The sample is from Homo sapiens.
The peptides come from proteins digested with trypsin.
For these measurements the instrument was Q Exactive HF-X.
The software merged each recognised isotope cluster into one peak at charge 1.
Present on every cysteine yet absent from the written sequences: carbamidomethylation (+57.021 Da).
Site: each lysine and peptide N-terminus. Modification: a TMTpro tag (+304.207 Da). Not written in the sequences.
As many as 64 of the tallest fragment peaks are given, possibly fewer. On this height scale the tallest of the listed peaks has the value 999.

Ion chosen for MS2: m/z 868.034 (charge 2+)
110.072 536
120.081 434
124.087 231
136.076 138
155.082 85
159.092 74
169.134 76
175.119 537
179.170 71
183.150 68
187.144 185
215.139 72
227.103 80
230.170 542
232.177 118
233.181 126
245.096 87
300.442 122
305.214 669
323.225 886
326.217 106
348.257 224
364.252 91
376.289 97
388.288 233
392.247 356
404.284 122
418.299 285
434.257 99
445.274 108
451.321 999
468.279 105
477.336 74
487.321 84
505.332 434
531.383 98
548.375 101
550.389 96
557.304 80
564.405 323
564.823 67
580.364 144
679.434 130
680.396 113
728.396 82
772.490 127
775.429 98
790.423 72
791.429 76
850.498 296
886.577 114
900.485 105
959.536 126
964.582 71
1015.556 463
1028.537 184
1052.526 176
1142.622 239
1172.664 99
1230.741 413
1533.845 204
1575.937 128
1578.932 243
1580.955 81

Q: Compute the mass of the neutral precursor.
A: 1734.053 Da. Working: subtract the proton mass 1.00728 from the m/z, then multiply by 2.

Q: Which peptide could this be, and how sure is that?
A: SLPGLIGNDIK
P(correct): 99%
Alternatives: nothing close

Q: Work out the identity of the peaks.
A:
* 451.321 = y1 +K
* 564.405 = y2 +I
* 679.434 = y3 +D
* 850.498 = y5 +GN
* 1230.741 = y9
* 392.247 = b1 +S
* 505.332 = b2 +L
* 772.490 = b5 +PGL
* 487.321 = b2-H2O
* 364.252 = a1
* 477.336 = a2
* 305.214 = tag ion

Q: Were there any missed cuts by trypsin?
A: Zero.